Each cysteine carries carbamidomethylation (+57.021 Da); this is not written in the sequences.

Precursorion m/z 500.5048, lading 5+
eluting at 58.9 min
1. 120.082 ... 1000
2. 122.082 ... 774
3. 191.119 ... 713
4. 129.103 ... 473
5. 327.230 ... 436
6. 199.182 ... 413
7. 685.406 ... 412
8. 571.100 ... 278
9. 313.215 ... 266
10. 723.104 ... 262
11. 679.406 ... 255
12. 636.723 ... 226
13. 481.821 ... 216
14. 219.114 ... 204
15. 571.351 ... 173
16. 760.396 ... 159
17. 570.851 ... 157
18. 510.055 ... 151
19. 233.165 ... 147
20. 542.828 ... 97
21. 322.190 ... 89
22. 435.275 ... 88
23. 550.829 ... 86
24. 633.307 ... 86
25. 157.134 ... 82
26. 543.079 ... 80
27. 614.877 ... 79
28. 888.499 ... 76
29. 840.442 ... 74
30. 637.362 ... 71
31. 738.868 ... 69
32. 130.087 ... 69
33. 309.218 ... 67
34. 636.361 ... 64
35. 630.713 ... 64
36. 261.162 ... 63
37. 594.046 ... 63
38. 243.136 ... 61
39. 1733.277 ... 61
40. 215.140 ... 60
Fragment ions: 760.396 [y7], 888.499 [y8], 550.829 [y10++], 614.877 [y11++], 685.406 [y18+++], 723.104 [y19+++], 219.114 [b2], 129.103 [y1-H2O], 130.087 [y1-NH3], 191.119 [a2], 120.082 [Imm-F]
Possible peptides: {"AFLIEEQKIVVKVLKAQAQSQK": "90%"}
Modifications: none
Molecular formula: C114H196N30O32
Monoisotopic mass: 2497.4632 Da
Backbone bonds with an ion: 7 of 21
From protein: Large ribosomal subunit protein eL34 (RPL34, P49207)
Taxon: Homo sapiens

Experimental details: The sample derives from Homo sapiens. Proteins were proteolysed with trypsin. Spectra were acquired by HCD fragmentation.